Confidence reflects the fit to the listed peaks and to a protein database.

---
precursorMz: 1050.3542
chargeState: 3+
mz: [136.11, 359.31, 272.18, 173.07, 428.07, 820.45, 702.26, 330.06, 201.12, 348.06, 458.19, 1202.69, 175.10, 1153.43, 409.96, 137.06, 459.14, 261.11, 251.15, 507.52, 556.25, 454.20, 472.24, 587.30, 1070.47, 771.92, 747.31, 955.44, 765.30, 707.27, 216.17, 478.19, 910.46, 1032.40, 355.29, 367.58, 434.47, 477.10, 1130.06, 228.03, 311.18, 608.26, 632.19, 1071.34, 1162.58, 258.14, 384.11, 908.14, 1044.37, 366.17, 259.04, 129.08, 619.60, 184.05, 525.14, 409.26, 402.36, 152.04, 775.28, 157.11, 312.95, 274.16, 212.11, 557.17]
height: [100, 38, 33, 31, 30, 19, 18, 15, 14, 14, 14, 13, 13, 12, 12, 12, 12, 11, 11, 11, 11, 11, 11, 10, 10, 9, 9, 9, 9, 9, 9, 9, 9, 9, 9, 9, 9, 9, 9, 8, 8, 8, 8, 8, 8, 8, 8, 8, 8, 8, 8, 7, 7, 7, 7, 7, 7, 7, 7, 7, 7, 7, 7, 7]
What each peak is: no assignments
Peptide call: no reliable match

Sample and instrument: Biological source: Mus musculus. MS used: Orbitrap Fusion Lumos. Fragment masses are of low resolution, good to about 0.5 m/z.